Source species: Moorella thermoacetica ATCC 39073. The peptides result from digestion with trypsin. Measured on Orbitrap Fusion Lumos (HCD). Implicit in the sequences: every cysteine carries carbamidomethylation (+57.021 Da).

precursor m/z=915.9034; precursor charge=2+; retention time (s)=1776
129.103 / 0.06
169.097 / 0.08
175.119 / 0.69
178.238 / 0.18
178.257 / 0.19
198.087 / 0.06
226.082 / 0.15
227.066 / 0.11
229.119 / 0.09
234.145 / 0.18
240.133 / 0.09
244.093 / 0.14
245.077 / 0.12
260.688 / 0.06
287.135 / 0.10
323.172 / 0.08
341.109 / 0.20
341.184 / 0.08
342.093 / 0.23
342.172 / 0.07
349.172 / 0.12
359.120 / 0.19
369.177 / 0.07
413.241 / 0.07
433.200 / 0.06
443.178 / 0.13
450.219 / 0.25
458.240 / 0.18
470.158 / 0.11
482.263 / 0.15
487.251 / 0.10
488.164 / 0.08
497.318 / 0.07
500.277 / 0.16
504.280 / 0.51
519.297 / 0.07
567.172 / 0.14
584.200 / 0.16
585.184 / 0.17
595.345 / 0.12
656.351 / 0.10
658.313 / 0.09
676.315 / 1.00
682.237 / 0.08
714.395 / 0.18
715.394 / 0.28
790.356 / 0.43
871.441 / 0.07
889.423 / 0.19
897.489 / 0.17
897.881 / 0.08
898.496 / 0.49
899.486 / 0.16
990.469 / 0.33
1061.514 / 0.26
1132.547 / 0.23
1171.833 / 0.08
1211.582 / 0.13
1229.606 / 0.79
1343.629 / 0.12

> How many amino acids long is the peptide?
The peptide is 17 residues long.

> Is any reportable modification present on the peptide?
No, none.

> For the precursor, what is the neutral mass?
Mass (neutral) 1829.792 Da, computed as (m/z − 1.00728) × 2.

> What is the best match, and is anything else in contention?
- QDDENPAATVNPETDSK | very high

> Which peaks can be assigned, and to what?
y_1-H2O (129.103), int(PA) (169.097), b_2-H2O (226.082), b_2-NH3 (227.066), y_2 (234.145), int(PAA) (240.133), b_2 (244.093), int(DE) (245.077), b_3-H2O (341.109), int(PAAT) (341.184), b_3-NH3 (342.093), y_3 (349.172), b_3 (359.120), int(PETD) (443.178), y_4 (450.219), b_4 (488.164), b_5-H2O (584.200), b_5-NH3 (585.184), y_6 (676.315), b_6-NH3 (682.237), y_7 (790.356), y_8 (889.423), y_9 (990.469), y_10 (1061.514), y_11 (1132.547), y_12-H2O (1211.582), y_12 (1229.606), y_13 (1343.629)

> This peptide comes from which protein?
NAD kinase (nadK, Q2RIC1), residues 285 to 301; it is shared, with other genes numbering 1.

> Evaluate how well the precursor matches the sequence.
The theoretical value, m/z 915.9030, yields a relative error of +0.4 ppm.

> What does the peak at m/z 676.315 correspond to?
You are looking at y_6 at m/z 676.315, which corresponds to the last 6 residues (PETDSK), charge 1+.